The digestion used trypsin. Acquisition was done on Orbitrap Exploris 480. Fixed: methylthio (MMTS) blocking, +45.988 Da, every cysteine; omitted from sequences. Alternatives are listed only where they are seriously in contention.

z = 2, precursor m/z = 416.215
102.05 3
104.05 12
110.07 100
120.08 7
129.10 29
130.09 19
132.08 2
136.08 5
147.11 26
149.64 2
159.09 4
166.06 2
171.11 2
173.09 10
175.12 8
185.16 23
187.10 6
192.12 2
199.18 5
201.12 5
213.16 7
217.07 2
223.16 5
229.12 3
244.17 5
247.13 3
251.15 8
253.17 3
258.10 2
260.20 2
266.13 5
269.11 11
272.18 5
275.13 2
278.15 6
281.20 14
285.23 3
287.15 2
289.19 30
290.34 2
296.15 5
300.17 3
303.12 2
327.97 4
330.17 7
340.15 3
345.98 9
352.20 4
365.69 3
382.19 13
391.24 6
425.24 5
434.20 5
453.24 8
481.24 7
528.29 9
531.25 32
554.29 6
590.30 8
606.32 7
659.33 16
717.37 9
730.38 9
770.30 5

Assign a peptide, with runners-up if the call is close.
TAMHLMK
Chance of being right: 0.99

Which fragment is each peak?
110.07: Imm-H, 147.11: y1, 130.09: y1-17, 659.33: y5, 382.19: MHL internal, 104.05: Imm-M, 173.09: b2, 730.38: y6, 528.29: y4, 330.17: y5^2, 391.24: y3, 278.15: y2, 340.15: AMH internal, 365.69: y6^2

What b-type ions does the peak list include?
b2.